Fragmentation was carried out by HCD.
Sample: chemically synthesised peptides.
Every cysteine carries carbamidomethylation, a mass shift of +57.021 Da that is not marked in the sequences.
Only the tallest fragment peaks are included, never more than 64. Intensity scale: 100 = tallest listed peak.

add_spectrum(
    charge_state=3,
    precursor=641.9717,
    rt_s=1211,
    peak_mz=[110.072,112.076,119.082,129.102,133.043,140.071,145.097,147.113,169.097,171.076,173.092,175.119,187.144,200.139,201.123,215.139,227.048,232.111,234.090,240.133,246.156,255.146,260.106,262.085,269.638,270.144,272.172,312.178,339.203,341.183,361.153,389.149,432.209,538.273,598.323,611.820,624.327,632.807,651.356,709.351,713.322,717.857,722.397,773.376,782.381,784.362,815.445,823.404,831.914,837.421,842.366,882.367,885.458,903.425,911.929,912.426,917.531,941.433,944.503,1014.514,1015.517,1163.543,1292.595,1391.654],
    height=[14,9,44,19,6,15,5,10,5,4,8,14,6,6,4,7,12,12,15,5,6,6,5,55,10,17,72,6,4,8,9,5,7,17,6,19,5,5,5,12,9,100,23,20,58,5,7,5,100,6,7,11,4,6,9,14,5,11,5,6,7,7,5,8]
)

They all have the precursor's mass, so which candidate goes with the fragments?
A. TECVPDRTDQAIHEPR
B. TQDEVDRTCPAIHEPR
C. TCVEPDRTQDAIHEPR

Pick C, TCVEPDRTQDAIHEPR. Count of matched b and y ions: 9 for A, 7 for B and 14 for C.

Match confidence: 0.99
Identified fragments:
y14++: 831.914
y12++: 717.857
y2+: 272.172
y13++: 782.381
b2+: 262.085
y6+: 722.397
y13-H2O++: 773.376
y10++: 611.820
y4+: 538.273
a2+: 234.090
immonium H: 110.072
y1+: 175.119
y15++ M+1: 912.426
internal CV-CO: 232.111
y12-NH3++: 709.351
y4++: 269.638
b3+: 361.153
y15++: 911.929
internal PDRTQD: 713.322
y2-NH3+: 255.146
immonium C(cam): 133.043
y7+: 837.421
y14-NH3++: 823.404
internal CV: 260.106
y5+: 651.356
internal CVE: 389.149